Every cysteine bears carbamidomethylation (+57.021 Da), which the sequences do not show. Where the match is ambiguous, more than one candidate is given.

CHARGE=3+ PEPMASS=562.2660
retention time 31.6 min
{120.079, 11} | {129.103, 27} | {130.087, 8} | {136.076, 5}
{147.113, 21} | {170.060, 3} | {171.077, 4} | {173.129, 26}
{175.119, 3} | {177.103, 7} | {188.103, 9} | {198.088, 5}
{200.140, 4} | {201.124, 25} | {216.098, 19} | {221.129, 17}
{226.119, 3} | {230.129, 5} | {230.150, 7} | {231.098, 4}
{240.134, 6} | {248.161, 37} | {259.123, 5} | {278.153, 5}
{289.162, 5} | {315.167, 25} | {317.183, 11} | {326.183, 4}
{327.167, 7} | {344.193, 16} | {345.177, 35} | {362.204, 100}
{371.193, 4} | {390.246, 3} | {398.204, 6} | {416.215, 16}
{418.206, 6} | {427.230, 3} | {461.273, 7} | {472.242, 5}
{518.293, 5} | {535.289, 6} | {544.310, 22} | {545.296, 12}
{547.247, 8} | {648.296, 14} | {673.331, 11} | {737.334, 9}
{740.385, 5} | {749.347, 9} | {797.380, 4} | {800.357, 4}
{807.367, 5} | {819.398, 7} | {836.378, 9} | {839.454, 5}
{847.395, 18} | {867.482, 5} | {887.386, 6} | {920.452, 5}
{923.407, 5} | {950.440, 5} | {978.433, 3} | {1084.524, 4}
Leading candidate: TFQVGGTASSTTEENR (0.90)
Mass error: +3.7 ppm
Matched intensity: 14%
Bonds covered: 8 of 15
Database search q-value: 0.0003
Precursor neutral mass: 1683.776 Da
Residues whose order the peaks leave open: T1-A8
Fragment annotation:
120.079 imm F
175.119 y1
221.129 a2
289.162 y2
418.206 y3
547.247 y4
648.296 y5
673.331 b7-H2O
749.347 y6
836.378 y7
923.407 y8

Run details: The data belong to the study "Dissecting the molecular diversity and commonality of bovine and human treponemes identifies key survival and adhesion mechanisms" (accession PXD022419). Conditions of this sample: organism: Treponema phagedenis; material: cell pellet. Proteins were cut into peptides with trypsin. Tandem mass spectra were obtained on Q Exactive.